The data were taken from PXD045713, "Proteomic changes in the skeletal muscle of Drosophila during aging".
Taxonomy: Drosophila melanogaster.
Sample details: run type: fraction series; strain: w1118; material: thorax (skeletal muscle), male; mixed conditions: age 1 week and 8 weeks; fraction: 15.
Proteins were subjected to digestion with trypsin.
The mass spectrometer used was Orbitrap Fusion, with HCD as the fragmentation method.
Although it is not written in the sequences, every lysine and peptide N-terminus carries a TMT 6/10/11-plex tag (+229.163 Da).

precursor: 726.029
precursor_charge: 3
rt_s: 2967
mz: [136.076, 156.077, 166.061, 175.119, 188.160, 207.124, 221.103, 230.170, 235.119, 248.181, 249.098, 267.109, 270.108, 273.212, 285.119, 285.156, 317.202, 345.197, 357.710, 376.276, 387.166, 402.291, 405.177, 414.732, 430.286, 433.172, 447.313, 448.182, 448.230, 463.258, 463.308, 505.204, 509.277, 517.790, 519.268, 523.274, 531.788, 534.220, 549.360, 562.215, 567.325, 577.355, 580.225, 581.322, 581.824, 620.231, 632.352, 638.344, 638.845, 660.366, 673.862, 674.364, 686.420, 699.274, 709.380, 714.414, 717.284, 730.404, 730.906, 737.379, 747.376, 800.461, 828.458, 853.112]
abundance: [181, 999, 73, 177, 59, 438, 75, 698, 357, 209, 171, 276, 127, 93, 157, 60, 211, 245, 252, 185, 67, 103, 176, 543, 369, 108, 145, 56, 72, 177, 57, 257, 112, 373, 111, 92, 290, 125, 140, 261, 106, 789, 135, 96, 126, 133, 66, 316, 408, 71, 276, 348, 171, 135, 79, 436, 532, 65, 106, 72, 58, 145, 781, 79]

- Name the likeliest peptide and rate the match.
  SLFHNPHVNALPDGYEH, 0.99

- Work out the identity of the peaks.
  136.076 (Imm-Y), 156.077 (y1), 207.124 (int. PH-CO), 230.170 (intact tag), 235.119 (int. PH), 267.109 (y2-H2O), 270.108 (int. PDG), 285.119 (y2), 285.156 (int. VNA), 317.202 (b1), 357.710 (b4++), 402.291 (a2), 414.732 (b5++), 430.286 (b2), 433.172 (int. PDGY), 448.182 (y3), 448.230 (int. NPHV), 463.258 (b6++), 505.204 (y4), 519.268 (int. PHVNA), 523.274 (b7-NH3++), 531.788 (b7++), 549.360 (a3), 562.215 (int. PDGYE), 577.355 (b3), 581.322 (b8++), 581.824 (b8++ isotope), 620.231 (y5), 632.352 (int. PHVNAL), 638.344 (b9++), 638.845 (b9++ isotope), 673.862 (b10++), 674.364 (b10++ isotope), 686.420 (a4), 699.274 (y6-H2O), 714.414 (b4), 717.284 (y6), 730.404 (b11++), 730.906 (b11++ isotope), 800.461 (a5), 828.458 (b5)